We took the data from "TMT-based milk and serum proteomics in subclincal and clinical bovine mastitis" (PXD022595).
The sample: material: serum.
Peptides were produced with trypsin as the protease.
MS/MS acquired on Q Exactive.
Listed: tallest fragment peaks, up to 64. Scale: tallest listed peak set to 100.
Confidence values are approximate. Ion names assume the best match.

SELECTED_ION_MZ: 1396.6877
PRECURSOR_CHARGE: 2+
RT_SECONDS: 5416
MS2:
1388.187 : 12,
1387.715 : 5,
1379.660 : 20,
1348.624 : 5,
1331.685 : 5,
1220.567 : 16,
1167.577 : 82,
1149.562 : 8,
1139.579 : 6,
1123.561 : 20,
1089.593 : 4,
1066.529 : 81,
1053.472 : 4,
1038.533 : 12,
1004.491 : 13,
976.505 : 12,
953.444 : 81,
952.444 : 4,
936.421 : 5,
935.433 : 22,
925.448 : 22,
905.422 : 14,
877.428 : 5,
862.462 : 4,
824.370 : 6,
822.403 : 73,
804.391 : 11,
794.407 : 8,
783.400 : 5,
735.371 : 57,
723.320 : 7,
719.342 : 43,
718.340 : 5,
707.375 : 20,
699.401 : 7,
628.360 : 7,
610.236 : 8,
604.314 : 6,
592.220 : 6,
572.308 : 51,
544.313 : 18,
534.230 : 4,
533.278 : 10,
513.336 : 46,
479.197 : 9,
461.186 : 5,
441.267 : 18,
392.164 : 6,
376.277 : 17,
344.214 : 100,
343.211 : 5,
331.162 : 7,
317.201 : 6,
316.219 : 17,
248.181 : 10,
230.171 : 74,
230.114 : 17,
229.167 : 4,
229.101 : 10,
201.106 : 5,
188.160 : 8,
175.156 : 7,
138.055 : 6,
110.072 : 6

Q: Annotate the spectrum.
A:
376.277 y(1) +K(+229.16)
513.336 y(2) +H
628.360 y(3) +D
699.401 y(4) +A
862.462 y(5) +Y
976.505 y(6) +N
1089.593 y(7) +I
1331.685 y(9) +NQ
317.201 b(1) +(+229.16)-S
533.278 b(3) +SE
604.314 b(4) +A
719.342 b(5) +D
905.422 b(6) +W
1004.491 b(7) +V
1220.567 b(9) +TD
1348.624 b(10) +Q
877.428 a(6)
1388.187 p-NH3 2+
110.072 imm(H)
230.171 whole tag

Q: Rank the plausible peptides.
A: {"(+229.16)-SSEADWVTDQLNQINYADHK(+229.16)": "probable, 90%"}